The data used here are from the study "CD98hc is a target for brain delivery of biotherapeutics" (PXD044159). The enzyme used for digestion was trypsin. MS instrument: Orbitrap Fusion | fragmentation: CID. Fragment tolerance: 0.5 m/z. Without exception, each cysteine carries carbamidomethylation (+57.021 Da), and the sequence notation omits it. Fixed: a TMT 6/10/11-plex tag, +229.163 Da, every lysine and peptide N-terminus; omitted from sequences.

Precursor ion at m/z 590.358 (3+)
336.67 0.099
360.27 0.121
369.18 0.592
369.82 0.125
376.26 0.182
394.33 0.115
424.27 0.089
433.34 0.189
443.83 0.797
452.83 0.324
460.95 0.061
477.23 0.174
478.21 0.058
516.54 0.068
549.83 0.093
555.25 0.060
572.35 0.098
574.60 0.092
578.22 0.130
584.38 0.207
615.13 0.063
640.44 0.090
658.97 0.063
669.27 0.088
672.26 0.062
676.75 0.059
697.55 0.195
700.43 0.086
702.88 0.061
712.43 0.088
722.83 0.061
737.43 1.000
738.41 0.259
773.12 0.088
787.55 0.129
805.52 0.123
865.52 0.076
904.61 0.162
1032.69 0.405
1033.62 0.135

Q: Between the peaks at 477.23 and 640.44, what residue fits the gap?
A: The gap equals 163.21 and corresponds to tyrosine (Y), which has a residue mass of 163.06.

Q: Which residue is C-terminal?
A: Lysine, i.e. K.

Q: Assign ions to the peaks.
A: 376.26 [y1], 477.23 [y2], 640.44 [y3], 737.43 [y4], 369.18 [y4++], 865.52 [y5], 433.34 [y5++], 805.52 [b5], 904.61 [b6], 452.83 [b6++], 1032.69 [b7], 697.55 [b10++], 700.43 [b4-H2O], 787.55 [b5-H2O], 394.33 [b5-H2O++], 443.83 [b6-H2O++], 424.27 [y5-H2O++ or b2-H2O], 584.38 [prec-H2O+++], 478.21 [y2 isotope], 738.41 [y4 isotope], 1033.62 [b7 isotope]

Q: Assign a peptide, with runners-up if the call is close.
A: VLIYSVQPYTK
Confidence in the match: 0.99